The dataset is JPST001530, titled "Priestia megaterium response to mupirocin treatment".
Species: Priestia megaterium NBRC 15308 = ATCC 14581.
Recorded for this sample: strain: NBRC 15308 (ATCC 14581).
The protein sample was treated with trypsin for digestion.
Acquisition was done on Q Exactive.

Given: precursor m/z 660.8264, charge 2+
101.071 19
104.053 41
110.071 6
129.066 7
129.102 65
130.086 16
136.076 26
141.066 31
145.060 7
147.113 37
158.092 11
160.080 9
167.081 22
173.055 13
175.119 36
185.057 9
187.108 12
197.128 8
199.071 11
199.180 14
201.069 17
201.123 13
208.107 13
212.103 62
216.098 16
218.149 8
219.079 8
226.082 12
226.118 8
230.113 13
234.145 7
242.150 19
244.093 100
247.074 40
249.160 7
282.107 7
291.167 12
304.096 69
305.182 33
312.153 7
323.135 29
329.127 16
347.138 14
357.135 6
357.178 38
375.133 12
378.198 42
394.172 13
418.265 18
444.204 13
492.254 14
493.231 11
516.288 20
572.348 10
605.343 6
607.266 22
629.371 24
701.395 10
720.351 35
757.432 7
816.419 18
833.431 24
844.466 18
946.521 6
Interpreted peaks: {"244.093": "internal-DGA", "304.096": "b3", "129.102": "y1-H2O", "378.198": "y4", "104.053": "immonium M", "247.074": "b2", "357.178": "internal-DGAL", "147.113": "y1", "720.351": "y7", "833.431": "y8", "607.266": "y6", "242.150": "internal-GAL", "130.086": "y1-NH3", "347.138": "a4", "291.167": "y3", "375.133": "b4", "219.079": "a2", "234.145": "y2", "946.521": "y9"}
Best match: MDGALILNDSGSK
Est. probability: 99%
Other candidates: none
Mods: none
Chemical formula: C54H93N15O21S
Theoretical neutral mass: 1319.6391 Da
Matched intensity: 47%
Backbone bonds with an ion: 10 of 12
Protein match: DNA integrity scanning protein DisA (disA, A0A0B6AR56)
Protein positions: 75-87
Species: Priestia megaterium
Order not shown by the fragments: M1-D2, N8-D9
Probable second peptide in the scan: QPNAVLKDEAASQINNLR, 3+, precursor 661.02. Ions: y1 175.119, b2 226.118, y4 516.288, y5 629.371, y6 757.432, y7 844.466